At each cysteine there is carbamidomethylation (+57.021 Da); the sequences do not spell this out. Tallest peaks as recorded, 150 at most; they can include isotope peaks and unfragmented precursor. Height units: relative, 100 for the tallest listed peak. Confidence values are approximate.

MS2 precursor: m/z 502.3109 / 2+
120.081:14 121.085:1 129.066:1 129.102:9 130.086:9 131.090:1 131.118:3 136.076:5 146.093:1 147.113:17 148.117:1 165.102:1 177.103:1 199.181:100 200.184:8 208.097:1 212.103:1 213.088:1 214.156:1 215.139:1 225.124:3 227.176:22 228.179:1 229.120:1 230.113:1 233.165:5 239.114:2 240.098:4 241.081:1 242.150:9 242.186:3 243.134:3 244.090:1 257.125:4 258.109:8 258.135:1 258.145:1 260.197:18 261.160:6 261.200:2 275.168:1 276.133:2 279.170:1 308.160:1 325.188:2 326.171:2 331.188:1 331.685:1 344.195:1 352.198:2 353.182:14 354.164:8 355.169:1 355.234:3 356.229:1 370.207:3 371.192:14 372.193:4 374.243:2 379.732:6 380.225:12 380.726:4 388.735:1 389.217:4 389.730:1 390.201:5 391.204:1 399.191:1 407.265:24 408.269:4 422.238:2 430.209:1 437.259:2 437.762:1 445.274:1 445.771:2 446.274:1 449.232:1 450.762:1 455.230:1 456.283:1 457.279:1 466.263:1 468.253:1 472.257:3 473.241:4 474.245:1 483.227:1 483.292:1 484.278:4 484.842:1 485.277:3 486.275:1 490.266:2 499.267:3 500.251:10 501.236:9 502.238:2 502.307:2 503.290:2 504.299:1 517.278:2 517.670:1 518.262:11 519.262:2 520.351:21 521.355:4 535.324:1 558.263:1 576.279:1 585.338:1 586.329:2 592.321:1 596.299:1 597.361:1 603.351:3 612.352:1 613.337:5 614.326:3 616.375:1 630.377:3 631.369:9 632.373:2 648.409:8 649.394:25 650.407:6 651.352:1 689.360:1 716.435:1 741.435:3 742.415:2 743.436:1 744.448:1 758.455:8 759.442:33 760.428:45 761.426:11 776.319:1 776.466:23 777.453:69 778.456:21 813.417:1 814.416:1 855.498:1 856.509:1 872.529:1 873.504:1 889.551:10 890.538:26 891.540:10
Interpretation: LLQQ[Deamidated]LFLK - 90%
Chemical formula: C49H82N10O12 | Share of listed intensity explained: 67% | Bonds covered: 7 of 7 | Protein match: BRCA2 and CDKN1A-interacting protein (BCCIP, Q9P287) | Protein's organism: Homo sapiens | Measured neutral mass: 1002.607 Da | Residues the ladder does not order: none
Peaks accounted for:
Imm-F 120.081
Imm-F M+1 121.085
y1-H2O 129.102
y1-NH3 130.086
y1-NH3 M+1 131.090
y1 147.113
y1 M+1 148.117
a2 199.181
a2 M+1 200.184
int(LQ-CO) 214.156
int(Q[Deamidated]L-CO) 215.139
b2 227.176
b2 M+1 228.179
int(QQ[Deamidated]-CO) 230.113
int(LF-CO) 233.165
int(LQ) 242.150
y2-H2O 242.186
int(Q[Deamidated]L) 243.134
int(QQ[Deamidated]) 258.109
y2 260.197
int(LF) 261.160
y2 M+1 261.200
b3 355.234
int(LQQ[Deamidated]) 371.192
int(LQQ[Deamidated]) M+1 372.193
int(LFL) 374.243
int(Q[Deamidated]LF) 390.201
int(Q[Deamidated]LF) M+1 391.204
y3 407.265
y3 M+1 408.269
y7-NH3++ 437.259
y7-NH3++ M+1 437.762
y7++ 445.771
y7++ M+1 446.274
a4 456.283
b4-H2O 466.263
b4 484.278
b4 M+1 485.277
int(Q[Deamidated]LFL) 503.290
int(QQ[Deamidated]LF) 518.262
int(QQ[Deamidated]LF) M+1 519.262
y4 520.351
y4 M+1 521.355
b5 597.361
y5 649.394
y6-NH3 760.428
y6-NH3 M+1 761.426
y6 777.453
y6 M+1 778.456
y7-NH3 873.504
y7 890.538
y7 M+1 891.540

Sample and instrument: The sample was prepared from Homo sapiens. Proteins were cut into peptides with trypsin. Fragmentation technique: HCD.